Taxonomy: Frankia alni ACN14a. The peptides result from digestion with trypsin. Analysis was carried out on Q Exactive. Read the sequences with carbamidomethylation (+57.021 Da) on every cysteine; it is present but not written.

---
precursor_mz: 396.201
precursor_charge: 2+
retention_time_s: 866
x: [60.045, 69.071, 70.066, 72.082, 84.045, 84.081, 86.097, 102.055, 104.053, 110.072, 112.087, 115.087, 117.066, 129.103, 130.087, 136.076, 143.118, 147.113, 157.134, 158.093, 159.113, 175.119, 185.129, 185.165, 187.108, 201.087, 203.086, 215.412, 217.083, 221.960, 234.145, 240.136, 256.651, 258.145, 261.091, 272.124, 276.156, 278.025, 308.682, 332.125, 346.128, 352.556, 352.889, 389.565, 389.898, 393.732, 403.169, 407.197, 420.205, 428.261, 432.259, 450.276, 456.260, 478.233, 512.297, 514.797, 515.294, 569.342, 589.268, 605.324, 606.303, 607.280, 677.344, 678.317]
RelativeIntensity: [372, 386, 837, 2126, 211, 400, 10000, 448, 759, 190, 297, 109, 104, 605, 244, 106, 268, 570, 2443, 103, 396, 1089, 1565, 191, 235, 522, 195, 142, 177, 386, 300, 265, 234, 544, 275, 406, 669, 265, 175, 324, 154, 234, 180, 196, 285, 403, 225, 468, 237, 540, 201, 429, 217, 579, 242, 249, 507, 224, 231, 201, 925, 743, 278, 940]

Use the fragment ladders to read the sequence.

Precursor m/z 396.201, charge 2+, neutral mass 790.387 Da.

y ions read from the C-terminal end; the starting point is water plus a proton (19.018):
y1 147.113: +128.095 = K
y2 276.156: +129.043 = E
y3 407.197: +131.041 = M
y4 478.233: +71.036 = A
y5 607.280: +129.047 = E
y6 678.317: +71.037 = A
Last y ion to MH+: 113.08 = L/I

The peptide in the match is IAEAMEK, at 790.389 Da by calculation. Caveat: nothing in these steps tells L from I.

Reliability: 0.99
Labelled peaks: 147.113: y1, 276.156: y2, 407.197: y3, 478.233: y4, 607.280: y5, 678.317: y6, 185.129: b2, 129.103: y1-H2O, 130.087: y1-NH3, 258.145: y2-H2O, 589.268: y5-H2O, 157.134: a2, 201.087: internal AE, 203.086: internal AM, 261.091: internal ME, 272.124: internal AEA, 332.125: internal EAM, 84.045: immonium E-H2O, 84.081: immonium K-NH3, 86.097: immonium L/I, 102.055: immonium E, 104.053: immonium M